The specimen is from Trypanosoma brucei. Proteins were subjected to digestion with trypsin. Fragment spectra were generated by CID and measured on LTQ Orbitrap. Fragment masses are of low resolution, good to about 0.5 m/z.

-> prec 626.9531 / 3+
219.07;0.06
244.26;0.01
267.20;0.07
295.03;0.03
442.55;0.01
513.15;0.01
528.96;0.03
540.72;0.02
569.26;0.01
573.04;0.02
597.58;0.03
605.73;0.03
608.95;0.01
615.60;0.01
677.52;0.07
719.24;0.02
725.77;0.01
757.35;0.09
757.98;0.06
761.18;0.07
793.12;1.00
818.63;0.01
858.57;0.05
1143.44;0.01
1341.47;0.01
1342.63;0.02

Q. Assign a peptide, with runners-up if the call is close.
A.
  YMAC[+57.0215]C[+57.0215]LM[+15.9949]YRGDVVPK: firm

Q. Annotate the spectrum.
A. [(244.26, "y2"), (540.72, "y9++"), (597.58, "y10++"), (677.52, "y11++"), (757.35, "y12++"), (793.12, "y13++"), (528.96, "y13+++"), (573.04, "y14+++"), (295.03, "b2"), (267.20, "a2")]